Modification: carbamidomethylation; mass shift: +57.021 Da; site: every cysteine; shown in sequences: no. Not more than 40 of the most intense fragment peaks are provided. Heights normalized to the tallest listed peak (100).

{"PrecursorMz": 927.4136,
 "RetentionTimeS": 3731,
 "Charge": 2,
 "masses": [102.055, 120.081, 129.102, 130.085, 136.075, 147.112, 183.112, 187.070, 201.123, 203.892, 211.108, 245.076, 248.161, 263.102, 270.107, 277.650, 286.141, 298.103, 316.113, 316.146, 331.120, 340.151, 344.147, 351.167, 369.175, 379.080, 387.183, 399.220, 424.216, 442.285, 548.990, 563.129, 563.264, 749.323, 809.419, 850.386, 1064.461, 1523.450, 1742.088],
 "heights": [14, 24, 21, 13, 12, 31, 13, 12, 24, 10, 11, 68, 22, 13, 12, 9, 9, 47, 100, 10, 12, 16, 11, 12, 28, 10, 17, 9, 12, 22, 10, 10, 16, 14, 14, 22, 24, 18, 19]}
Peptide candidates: {"EDAVFDIDVTADDEATK": "99%"}
Chemical formula: C78H120N18O34
Mass error: -4.7 ppm
Explained intensity: 64%
Bonds covered: 8 of 16
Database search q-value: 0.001
Stretches of unproven order: E1-D2, V4-I7, D8-V9, A11-D12, D13-A15
Fragment assignments: a1 102.055, F immonium 120.081, y1-H2O 129.102, y1-NH3 130.085, y1 147.112, internal VT-H2O 183.112, internal DA 187.070, internal VT 201.123, b2 245.076, y2 248.161, internal FD 263.102, internal DAV 286.141, b3-H2O 298.103, b3 316.113, internal DID 344.147, y5 563.264, y7 749.323, y8 850.386, y10 1064.461

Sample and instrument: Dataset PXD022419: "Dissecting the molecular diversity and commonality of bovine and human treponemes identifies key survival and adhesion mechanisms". The sample: material: cell pellet. The enzyme used for digestion was trypsin. Analysis was carried out on Q Exactive.